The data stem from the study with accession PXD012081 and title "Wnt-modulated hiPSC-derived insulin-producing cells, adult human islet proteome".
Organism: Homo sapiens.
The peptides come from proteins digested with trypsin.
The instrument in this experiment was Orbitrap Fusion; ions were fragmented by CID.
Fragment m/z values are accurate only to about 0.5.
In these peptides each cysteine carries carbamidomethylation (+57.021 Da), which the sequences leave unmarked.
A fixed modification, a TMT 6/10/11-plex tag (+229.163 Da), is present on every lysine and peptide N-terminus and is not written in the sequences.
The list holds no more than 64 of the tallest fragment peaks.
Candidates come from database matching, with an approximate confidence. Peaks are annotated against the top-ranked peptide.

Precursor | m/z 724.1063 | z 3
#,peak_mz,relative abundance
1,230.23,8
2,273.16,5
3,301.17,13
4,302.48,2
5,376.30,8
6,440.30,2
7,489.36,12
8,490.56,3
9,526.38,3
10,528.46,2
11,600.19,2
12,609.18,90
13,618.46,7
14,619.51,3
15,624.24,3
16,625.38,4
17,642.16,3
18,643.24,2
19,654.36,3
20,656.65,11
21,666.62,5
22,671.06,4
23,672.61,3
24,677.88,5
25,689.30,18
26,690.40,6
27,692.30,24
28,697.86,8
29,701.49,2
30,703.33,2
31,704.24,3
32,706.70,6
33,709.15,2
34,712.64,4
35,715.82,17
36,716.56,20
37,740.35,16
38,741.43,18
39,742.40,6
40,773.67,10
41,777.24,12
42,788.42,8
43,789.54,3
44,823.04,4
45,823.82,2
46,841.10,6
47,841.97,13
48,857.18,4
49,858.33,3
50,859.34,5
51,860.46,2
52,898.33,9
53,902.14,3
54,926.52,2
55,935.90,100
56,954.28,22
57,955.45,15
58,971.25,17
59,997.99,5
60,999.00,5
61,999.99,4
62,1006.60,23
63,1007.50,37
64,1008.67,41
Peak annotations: 376.30 -> y1 +K | 489.36 -> y2 +L | 618.46 -> y3 +E | 689.30 -> y4 +A | 788.42 -> y5 +V | 859.34 -> y6 +A | 609.18 -> y7 2+ +K | 666.62 -> y8 2+ +D | 715.82 -> y9 2+ +V | 773.67 -> y10 2+ +D | 823.04 -> y11 2+ +V | 935.90 -> y13 2+ +PQ | 301.17 -> b1 +A | 526.38 -> b3 +PQ | 625.38 -> b4 +V | 740.35 -> b5 +D | 954.28 -> b7 +VD | 656.65 -> b8 2+ +K | 692.30 -> b9 2+ +A | 741.43 -> b10 2+ +V | 777.24 -> b11 2+ +A | 841.97 -> b12 2+ +E | 898.33 -> b13 2+ +L | 273.16 -> a1 | 619.51 -> y3 isotope | 690.40 -> y4 isotope | 789.54 -> y5 isotope | 860.46 -> y6 isotope | 955.45 -> b7 isotope
Match: APQVDVDKAVAELK (firm, 99%)
Modified residues: only the fixed ones; Formula: C89[13C]12H171N20[15N]3O28; Bonds covered: 12 of 13; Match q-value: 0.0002; Species: Homo sapiens